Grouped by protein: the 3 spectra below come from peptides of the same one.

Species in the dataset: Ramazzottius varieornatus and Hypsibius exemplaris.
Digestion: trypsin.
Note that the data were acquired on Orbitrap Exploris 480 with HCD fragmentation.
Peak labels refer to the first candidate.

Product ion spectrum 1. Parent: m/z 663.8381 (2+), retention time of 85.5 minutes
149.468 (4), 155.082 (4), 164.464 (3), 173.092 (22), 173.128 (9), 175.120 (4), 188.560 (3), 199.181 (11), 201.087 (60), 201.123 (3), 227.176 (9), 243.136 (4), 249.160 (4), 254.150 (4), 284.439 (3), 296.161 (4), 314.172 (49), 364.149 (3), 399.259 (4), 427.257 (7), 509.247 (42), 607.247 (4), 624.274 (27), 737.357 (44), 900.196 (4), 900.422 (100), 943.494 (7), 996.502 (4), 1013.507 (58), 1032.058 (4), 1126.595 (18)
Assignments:
* 173.092 = a2
* 175.120 = y1
* 199.181 = int IL-CO
* 201.087 = b2
* 227.176 = int IL
* 243.136 = int EI
* 296.161 = b3-H2O
* 314.172 = b3
* 399.259 = a4
* 427.257 = b4
* 509.247 = y4
* 607.247 = y5-NH3
* 624.274 = y5
* 737.357 = y6
* 900.422 = y7
* 1013.507 = y8
* 1126.595 = y9
Leading candidate: AEILYLDYGNR, 99%

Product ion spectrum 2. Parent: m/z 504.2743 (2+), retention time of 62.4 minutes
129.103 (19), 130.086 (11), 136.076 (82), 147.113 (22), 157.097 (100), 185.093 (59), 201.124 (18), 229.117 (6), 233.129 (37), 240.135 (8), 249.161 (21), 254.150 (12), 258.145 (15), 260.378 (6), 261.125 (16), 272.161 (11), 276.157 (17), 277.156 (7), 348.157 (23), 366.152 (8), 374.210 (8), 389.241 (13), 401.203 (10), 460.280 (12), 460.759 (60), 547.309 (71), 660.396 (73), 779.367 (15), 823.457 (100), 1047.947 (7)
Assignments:
* 129.103 = y1-H2O
* 130.086 = y1-NH3
* 136.076 = imm Y
* 147.113 = y1
* 157.097 = a2
* 185.093 = b2
* 201.124 = int LS
* 233.129 = int PY-CO
* 249.161 = int YL-CO
* 254.150 = int LSA-H2O
* 258.145 = y2-H2O
* 261.125 = int PY
* 272.161 = int LSA
* 276.157 = y2
* 277.156 = int YL
* 348.157 = b3
* 374.210 = int PYL
* 389.241 = y3
* 401.203 = int SALE
* 460.280 = y4
* 460.759 = y8++
* 547.309 = y5
* 660.396 = y6
* 823.457 = y7
Leading candidate: SPYLSALEK, 99%

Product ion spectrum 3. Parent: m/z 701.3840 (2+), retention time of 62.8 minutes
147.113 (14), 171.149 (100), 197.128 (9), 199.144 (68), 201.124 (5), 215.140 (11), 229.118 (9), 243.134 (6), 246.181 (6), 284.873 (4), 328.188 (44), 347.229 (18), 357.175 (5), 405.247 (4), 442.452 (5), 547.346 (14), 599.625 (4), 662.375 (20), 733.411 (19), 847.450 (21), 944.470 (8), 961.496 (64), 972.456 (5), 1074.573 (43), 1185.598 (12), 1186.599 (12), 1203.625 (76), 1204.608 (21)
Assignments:
* 147.113 = y1
* 171.149 = a2
* 197.128 = int IT-H2O
* 199.144 = b2
* 201.124 = int SI
* 215.140 = int IT
* 229.118 = int VE
* 243.134 = int EI
* 246.181 = y2
* 328.188 = b3
* 347.229 = y3
* 357.175 = int EIN
* 547.346 = y5
* 662.375 = y6
* 733.411 = y7
* 847.450 = y8
* 944.470 = y9-NH3
* 961.496 = y9
* 1074.573 = y10
* 1186.599 = y11-NH3
* 1203.625 = y11
Leading candidate: VVEINNADSITVK, 99%

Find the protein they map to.
Staphylococcal nuclease domain-containing protein 1 (BV898_06645, A0A1W0WW52, Hypsibius exemplaris).

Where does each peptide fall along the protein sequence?
VVEINNADSITVK (341-353), SPYLSALEK (640-648), AEILYLDYGNR (760-770).

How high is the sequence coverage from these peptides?
3%, that is 33 of 1013 residues.